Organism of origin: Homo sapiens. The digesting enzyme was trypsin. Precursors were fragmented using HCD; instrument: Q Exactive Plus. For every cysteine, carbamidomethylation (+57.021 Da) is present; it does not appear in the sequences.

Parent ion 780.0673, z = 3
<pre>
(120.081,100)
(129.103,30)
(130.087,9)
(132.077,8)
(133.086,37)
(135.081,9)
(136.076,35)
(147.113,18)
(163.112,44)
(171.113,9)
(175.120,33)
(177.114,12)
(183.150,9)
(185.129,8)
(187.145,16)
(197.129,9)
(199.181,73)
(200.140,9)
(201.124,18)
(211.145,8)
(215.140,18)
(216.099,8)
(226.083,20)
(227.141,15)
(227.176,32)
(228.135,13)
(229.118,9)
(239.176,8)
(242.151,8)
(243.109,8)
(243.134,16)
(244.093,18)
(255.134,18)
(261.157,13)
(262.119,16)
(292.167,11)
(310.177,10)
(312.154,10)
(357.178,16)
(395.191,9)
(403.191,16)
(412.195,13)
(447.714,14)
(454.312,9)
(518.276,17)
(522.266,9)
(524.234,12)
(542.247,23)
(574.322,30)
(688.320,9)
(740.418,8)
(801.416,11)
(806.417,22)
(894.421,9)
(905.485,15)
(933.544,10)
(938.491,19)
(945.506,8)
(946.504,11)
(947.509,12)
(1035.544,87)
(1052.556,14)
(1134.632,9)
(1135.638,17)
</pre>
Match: [+26.0157]-VEGTEPTTAFNLFVGNLNFNK [40%]
Observed mass: 2337.180 Da
Peak assignments: imm F 120.081, y_1-H2O+ 129.103, y_1-NH3+ 130.087, y_1+ 147.113, a_2+ 227.141, b_2+ 255.134, y_2+ 261.157, b_3+ 312.154, b_4-H2O+ 395.191, y_4+ 522.266, b_5-H2O+ 524.234, b_5+ 542.247, y_7+ 806.417, b_9-H2O+ 894.421, y_8+ 905.485, y_9+ 1052.556